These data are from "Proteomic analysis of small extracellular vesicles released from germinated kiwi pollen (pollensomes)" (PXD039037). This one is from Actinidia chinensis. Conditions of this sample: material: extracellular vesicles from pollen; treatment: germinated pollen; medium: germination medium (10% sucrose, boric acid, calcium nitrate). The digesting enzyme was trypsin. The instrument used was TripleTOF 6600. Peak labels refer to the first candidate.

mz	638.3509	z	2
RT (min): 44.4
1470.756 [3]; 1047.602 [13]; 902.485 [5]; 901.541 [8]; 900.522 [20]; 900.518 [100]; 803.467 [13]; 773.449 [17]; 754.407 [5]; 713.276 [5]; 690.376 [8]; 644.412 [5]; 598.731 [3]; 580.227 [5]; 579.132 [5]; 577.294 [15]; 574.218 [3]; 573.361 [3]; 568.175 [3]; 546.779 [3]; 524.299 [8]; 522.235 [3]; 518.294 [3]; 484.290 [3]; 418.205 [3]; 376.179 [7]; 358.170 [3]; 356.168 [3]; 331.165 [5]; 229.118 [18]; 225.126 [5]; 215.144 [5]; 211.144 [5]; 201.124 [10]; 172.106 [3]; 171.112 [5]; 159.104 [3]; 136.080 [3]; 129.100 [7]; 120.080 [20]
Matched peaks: y_5 (577.294); y_6 +L (690.376); y_7 +L (803.467); y_8 +P (900.518); y_9 +F (1047.602); y_9++ (524.299); b_2 +DL (229.118); b_3 +F (376.179); b_3-H2O (358.170); a_2 (201.124); internal-PL (211.144); imm(F) (120.080)
Shortlist:
1) DLFPLLPDAFK | firm
Modified residues: none
Elemental formula: C63H94N12O16
Theoretical neutral mass: 1274.6911 Da
Mass error: -3.0 ppm
Explained intensity: 60%
Bond coverage: 5 of 10
Observed mass: 1274.687 Da
Residues the ladder does not order: D1-L2, P7-K11